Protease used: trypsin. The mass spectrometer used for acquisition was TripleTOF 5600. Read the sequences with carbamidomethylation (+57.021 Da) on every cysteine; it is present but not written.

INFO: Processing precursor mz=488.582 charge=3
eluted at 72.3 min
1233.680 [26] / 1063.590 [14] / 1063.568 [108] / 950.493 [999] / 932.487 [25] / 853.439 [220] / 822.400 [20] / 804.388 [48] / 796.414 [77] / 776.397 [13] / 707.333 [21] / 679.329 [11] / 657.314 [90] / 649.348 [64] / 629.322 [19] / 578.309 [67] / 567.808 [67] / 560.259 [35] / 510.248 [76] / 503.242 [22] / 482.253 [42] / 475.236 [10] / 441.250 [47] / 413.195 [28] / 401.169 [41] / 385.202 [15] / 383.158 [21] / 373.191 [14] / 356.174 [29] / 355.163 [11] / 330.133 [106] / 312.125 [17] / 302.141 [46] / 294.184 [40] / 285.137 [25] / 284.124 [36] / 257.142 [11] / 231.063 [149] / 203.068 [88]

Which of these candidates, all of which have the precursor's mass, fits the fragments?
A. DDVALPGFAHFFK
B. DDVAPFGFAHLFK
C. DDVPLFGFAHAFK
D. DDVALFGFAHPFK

Select A (DDVALPGFAHFFK). Looking at matched b and y ions, we get 13 for A, 7 for B, 5 for C and 8 for D.

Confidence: very strong
Ion assignments:
203.068,a2
231.063,b2
257.142,internal HF-CO
285.137,internal HF
294.184,y2
312.125,b3-H2O
330.133,b3
356.174,internal FAH
373.191,internal PGFA
383.158,b4-H2O
401.169,b4
413.195,internal GFAH
441.250,y3
503.242,b10-H2O 2+
510.248,internal PGFAH
567.808,y10 2+
578.309,y4
649.348,y5
657.314,internal PGFAHF
796.414,y6
853.439,y7
950.493,y8
1063.568,y9
1233.680,y11